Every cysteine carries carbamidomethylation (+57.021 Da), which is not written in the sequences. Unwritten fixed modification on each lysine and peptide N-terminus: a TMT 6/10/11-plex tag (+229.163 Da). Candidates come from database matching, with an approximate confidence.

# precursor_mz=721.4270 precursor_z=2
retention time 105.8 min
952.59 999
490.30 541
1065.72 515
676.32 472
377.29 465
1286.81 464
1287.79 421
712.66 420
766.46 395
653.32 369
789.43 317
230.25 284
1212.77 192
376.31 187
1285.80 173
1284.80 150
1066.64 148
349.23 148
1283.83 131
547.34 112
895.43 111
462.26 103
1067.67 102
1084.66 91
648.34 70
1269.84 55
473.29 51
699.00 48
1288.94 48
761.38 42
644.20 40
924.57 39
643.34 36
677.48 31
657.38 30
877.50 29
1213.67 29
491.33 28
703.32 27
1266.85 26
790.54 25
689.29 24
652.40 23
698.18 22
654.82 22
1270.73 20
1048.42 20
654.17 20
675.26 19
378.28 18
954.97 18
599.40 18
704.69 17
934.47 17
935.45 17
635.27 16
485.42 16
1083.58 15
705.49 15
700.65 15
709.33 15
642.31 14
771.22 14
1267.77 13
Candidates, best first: {"FIGELYNK": 0.99}
Modifications: only the fixed ones
Elemental formula: C63[13C]8H110N12[15N]2O17
Calculated monoisotopic mass: 1440.8382 Da
Precursor mass error: +0.8 ppm
Protein match: Eukaryotic translation initiation factor 4G (PAPYR_1561, A0ABQ8URW8)
Location: 533-540
Order not shown by the fragments: Y6-N7
Ions assigned:
- a1, 349.23
- y1, 376.31
- b1, 377.29
- b1 M+1, 378.28
- a2, 462.26
- y2 or b2, 490.30
- b3, 547.34
- a4, 648.34
- y3, 653.32
- y3 M+1, 654.17
- b4, 676.32
- b4 M+1, 677.48
- precursor-H2O++, 712.66
- a5, 761.38
- y4, 766.46
- b5, 789.43
- b5 M+1, 790.54
- y5-H2O, 877.50
- y5, 895.43
- a6, 924.57
- y6, 952.59
- y7, 1065.72

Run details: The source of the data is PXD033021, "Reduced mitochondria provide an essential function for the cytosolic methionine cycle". The sample material stems from Paratrimastix pyriformis. Sample details: material: cells; tmt channels: differential centrifugation subcellular fractions (LOPIT). Digestion was done with trypsin. Tandem mass spectra were obtained on Orbitrap Fusion by means of CID fragmentation. Fragment m/z values are accurate only to about 0.5.